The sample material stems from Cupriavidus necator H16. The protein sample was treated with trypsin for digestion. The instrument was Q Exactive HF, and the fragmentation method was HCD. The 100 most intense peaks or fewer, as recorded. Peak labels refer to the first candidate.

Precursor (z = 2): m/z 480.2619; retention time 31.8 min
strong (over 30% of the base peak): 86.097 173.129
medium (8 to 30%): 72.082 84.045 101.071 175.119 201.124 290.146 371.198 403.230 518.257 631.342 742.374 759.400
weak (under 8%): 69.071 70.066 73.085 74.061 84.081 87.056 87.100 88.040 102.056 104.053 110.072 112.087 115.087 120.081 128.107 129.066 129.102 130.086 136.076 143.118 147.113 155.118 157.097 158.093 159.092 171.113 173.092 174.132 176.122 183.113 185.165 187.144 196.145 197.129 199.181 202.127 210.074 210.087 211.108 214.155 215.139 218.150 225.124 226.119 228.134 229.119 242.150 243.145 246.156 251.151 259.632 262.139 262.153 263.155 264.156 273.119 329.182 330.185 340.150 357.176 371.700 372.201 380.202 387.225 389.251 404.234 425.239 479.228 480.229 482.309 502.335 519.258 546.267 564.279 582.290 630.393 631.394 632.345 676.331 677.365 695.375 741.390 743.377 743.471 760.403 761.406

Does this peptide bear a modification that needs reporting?
No modifications to list.

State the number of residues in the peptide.
Its length is 8 residues.

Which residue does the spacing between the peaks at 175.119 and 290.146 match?
The observed gap, 115.027, agrees with the residue mass of aspartate (D), 115.027.

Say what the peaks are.
y1 = 175.119, y2 = 290.146, y3 = 403.230, y4 = 518.257, y4²⁺ = 259.632, y5 = 631.342, y6 = 759.400, y6²⁺ = 380.202, b2 = 201.124, b3 = 329.182, y1-NH3 = 158.093, y2-NH3 = 273.119, y6-H2O = 741.390, y6-NH3 = 742.374, y6-H2O²⁺ = 371.198, b2-H2O = 183.113, b4-NH3 = 425.239, a1 = 74.061, a2 = 173.129, QL-CO internal = 214.155, VQ internal = 228.134, LD internal = 229.119, QL internal = 242.150, QLD internal = 357.176, immonium V = 72.082, immonium Q-NH3 = 84.045, immonium L/I = 86.097, immonium D = 88.040, immonium Q = 101.071, immonium R-NH3 = 112.087, immonium V+i = 73.085, immonium L/I+i = 87.100, a2+i = 174.132, y1+i = 176.122, b2+i = 202.127, b3+i = 330.185, y6-H2O²⁺+i = 371.700, y6-H2O²⁺+2i = 372.201, y3+i = 404.234, y4+i = 519.258, y5+i = 632.345, y6-NH3+i = 743.377, y6+i = 760.403, y6+2i = 761.406

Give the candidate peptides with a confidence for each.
{"TVQLDIDR": "99%"}

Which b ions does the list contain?
b2 and b3.

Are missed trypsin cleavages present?
No missed cleavages.